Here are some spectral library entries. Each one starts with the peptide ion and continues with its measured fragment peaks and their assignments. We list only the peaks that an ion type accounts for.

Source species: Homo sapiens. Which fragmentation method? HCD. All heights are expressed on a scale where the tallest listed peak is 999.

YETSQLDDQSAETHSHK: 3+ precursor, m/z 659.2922
<pre>
110.072=29 = H immonium
129.103=113 = y1-H2O
130.086=24 = y1-NH3
136.076=999 = Y immonium
147.113=62 = y1
198.088=25 = internal SQ-H2O
216.098=167 = internal SQ
225.099=32 = internal HS
265.118=908 = a2
284.173=48 = y2
293.113=715 = b2
299.134=61 = internal TSQ-H2O
317.145=64 = internal TSQ
359.117=38 = internal DDQ
371.205=145 = y3
394.162=101 = b3
430.230=31 = internal TSQL
472.206=46 = internal QLDD
503.745=31 = y9-H2O++
508.263=103 = y4
609.308=141 = y5
627.771=157 = y11++
653.292=45 = precursor-H2O+++
653.624=111 = precursor-NH3+++
684.314=226 = y12++
720.350=32 = y6-H2O
722.334=37 = b6
738.358=194 = y6
739.346=96 = y13-H2O++
739.827=204 = y13-NH3++
748.341=113 = y13++
791.857=217 = y14++
792.363=340 = y7-NH3
809.391=115 = y7
833.380=167 = y15-H2O++
842.380=553 = y15++
896.423=221 = y8
897.904=59 = y16-H2O++
906.907=49 = y16++
907.406=95 = y16++ 13C
1007.462=57 = y9-NH3
1024.490=51 = y9
1254.524=230 = y11
1367.615=54 = y12
</pre>
Reliability: 0.99

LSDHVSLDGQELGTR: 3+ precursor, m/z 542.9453
<pre>
110.073=47 = H immonium
158.094=49 = y1-NH3
173.057=54 = internal DG
173.130=84 = a2
175.120=177 = y1
186.089=108 = internal GQ
201.125=60 = b2
223.642=39 = y4++
229.120=26 = internal LD
237.137=33 = internal HV
253.096=41 = internal DH
259.142=25 = y2-NH3
276.170=73 = y2
301.117=31 = internal DGQ
315.135=25 = internal GQE
315.179=32 = y3-H2O
316.163=62 = y3-NH3
322.119=24 = internal SDH-H2O
333.191=999 = y3
340.128=77 = internal SDH
343.188=74 = y6-H2O++
352.164=38 = internal DHV
372.190=34 = y7-NH3++
425.217=78 = a4
429.251=29 = y4-NH3
434.217=75 = b8++
439.197=107 = internal SDHV
446.276=876 = y4
453.213=133 = b4
517.755=25 = b10-H2O++
524.287=105 = a5
526.762=31 = b10++
527.261=35 = b10++ 13C
534.271=40 = b5-H2O
552.283=300 = b5
557.309=124 = y5-H2O
575.320=837 = y5
591.282=24 = b11++
611.321=24 = a6
621.304=139 = b6-H2O
639.315=242 = b6
686.353=95 = y6-NH3
703.380=80 = y6
724.404=25 = a7
734.390=102 = b7-H2O
743.374=108 = y7-NH3
752.400=135 = b7
760.401=153 = y7
849.422=36 = b8-H2O
867.427=251 = b8
875.429=79 = y8
906.440=26 = b9-H2O
924.452=126 = b9
1034.494=46 = b10-H2O
1052.510=116 = b10
1075.545=32 = y10
1163.548=30 = b11-H2O
1181.555=88 = b11
</pre>
Reliability: 0.99

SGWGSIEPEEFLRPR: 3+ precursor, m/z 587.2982
<pre>
117.065=43 = a2
120.080=20 = F immonium
145.060=57 = b2
159.091=999 = W immonium
173.127=78 = internal SI-CO
175.118=17 = y1
199.107=12 = internal EP-CO
201.123=63 = internal SI
215.139=13 = internal IE-CO
216.113=41 = internal GW-CO
227.101=16 = internal EP
240.133=58 = internal GSI-H2O
243.133=22 = internal IE
244.107=73 = internal GW
258.144=23 = internal GSI
272.171=80 = y2
331.138=51 = b3
344.714=15 = y5++
356.145=21 = internal EPE
370.151=11 = b4-H2O
388.159=25 = b4
400.230=19 = y6-H2O++
409.235=42 = y6++
411.246=12 = y3-NH3
428.271=11 = y3
513.771=47 = y8-NH3++
522.283=449 = y8++
577.798=91 = y9-H2O++
643.346=153 = y10++
671.399=11 = y5-NH3
686.863=288 = y11++
706.370=86 = y12-H2O++
715.373=878 = y12++
800.440=15 = y6-NH3
808.413=72 = y13++
1026.536=51 = y8-NH3
1043.558=68 = y8
1172.611=18 = y9
</pre>
Reliability: 0.99

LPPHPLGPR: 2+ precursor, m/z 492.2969
<pre>
110.072=58 = H immonium
175.121=70 = y1
183.151=255 = a2
195.115=24 = internal PP
207.126=23 = internal PH-CO
211.146=159 = b2
235.121=132 = internal PH
254.163=19 = y2-H2O
255.146=27 = y2-NH3
270.171=16 = y5++
272.174=482 = y2
290.188=23 = b3-H2O
308.199=12 = b3
312.170=12 = y3-NH3
329.196=20 = y3
332.174=24 = internal PPH
338.701=198 = y6++
387.228=136 = y7++
417.265=21 = a4
435.754=761 = y8++
442.280=17 = y4
445.259=37 = b4
483.292=15 = precursor-H2O++
522.307=21 = y5-NH3
539.335=440 = y5
676.395=117 = y6
756.424=20 = y7-NH3
773.448=999 = y7
870.502=48 = y8
</pre>
Reliability: 0.99